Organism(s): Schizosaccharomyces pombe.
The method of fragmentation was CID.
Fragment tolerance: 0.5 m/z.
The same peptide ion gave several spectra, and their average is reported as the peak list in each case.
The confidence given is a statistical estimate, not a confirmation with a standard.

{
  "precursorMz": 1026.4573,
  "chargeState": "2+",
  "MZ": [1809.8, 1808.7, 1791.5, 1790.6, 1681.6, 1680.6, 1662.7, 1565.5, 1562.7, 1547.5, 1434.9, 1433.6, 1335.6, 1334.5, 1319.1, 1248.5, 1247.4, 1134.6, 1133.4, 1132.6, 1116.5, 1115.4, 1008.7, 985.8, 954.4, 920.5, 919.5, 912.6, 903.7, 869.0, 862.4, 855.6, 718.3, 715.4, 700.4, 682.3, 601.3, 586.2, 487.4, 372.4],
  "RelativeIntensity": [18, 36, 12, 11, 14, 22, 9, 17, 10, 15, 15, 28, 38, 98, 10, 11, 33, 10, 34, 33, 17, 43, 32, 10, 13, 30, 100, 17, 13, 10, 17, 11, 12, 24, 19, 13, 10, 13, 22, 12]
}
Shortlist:
1) EVSSSEVSDNVGM(+15.99)EVDQPK [very high, 99%]
Modifications: oxidation on M13 | Monoisotopic mass: 2050.9001 Da | Share of listed intensity explained: 85% | Taxon: Schizosaccharomyces pombe | Order not fixed by the main ion series: E1-V2, N10-V11, P18-K19
Assignments: 372.4 y3, 487.4 y4, 586.2 y5, 601.3 b6-H2O, 700.4 b7-H2O, 715.4 y6, 718.3 b7, 862.4 y7, 869.0 y16^2, 912.6 y17^2, 919.5 y8, 920.5 y8 M+1, 1115.4 b11-H2O or y10-NH3, 1132.6 y10, 1133.4 b11, 1134.6 b11 M+1, 1247.4 y11, 1248.5 y11 M+1, 1334.5 y12, 1335.6 y12 M+1, 1433.6 y13, 1547.5 b15-H2O, 1562.7 y14, 1565.5 b15, 1662.7 b16-H2O, 1680.6 b16, 1681.6 b16 M+1, 1790.6 b17-H2O, 1791.5 b17-H2O M+1, 1808.7 b17, 1809.8 b17 M+1